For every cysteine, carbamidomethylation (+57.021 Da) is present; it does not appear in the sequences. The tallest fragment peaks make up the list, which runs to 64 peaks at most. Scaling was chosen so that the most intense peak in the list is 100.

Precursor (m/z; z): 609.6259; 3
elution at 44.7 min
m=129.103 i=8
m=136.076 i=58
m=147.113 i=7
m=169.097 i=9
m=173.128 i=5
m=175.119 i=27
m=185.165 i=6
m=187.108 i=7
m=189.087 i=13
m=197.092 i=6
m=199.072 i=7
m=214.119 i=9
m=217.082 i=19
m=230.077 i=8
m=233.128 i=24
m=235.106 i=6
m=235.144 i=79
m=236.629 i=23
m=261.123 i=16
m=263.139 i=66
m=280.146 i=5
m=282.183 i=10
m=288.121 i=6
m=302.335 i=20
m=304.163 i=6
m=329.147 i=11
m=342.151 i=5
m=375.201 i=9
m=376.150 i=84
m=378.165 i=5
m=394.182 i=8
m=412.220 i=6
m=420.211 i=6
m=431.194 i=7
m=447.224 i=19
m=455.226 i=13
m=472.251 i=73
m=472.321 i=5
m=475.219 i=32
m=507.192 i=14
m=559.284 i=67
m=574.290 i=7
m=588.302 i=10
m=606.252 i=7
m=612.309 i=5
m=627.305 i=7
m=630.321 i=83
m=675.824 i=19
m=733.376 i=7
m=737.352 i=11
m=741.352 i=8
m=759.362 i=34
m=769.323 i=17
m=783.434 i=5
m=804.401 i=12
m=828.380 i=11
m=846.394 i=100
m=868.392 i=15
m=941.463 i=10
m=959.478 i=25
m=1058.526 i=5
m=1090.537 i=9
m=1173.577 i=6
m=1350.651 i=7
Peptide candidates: {"VYMPYDVLSEASPAER": "almost certain, 99%"}
Mods: none | Theoretical neutral mass: 1825.8557 Da | Precursor mass error: +0.1 ppm | Backbone bonds with an ion: 13 of 15 | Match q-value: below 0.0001 | Protein match: Arginine deiminase (QR46_0147, A0A132P0G3) | Position in protein: 74-89 | Order not shown by the fragments: V1-Y2, P4-Y5
Explained peaks: y8 846.394, PYD internal 376.150, y6 630.321, a2 235.144, y4 472.251, y5 559.284, b2 263.139, immonium Y 136.076, y7 759.362, PYDV internal 475.219, y1 175.119, y9 959.478, PY-CO internal 233.128, y4++ 236.629, SE internal 217.082, b6 769.323, PY internal 261.123, b7 868.392, MPYD internal 507.192, SE-CO internal 189.087, y4-NH3 455.226, y8-H2O 828.380, PYDVL internal 588.302, y9-H2O 941.463, y3 375.201, PA internal 169.097, b3 394.182, y7-H2O 741.352, SE-H2O internal 199.072, SEA internal 288.121, y2 304.163, y11 1173.577, y5++ 280.146, YDV internal 378.165, y6-H2O 612.309

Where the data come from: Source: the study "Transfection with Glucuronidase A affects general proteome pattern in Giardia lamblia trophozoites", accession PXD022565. The biological source of the sample is Giardia duodenalis assemblage B. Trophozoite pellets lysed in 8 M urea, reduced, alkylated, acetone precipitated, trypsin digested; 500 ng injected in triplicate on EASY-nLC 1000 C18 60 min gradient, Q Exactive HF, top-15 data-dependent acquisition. Recorded for this sample: strain: WBC6; material: trophozoites; genotype: wild type (untransfected); medium: modified TYI-S-33. The protease used was trypsin. Acquired on Q Exactive HF with HCD.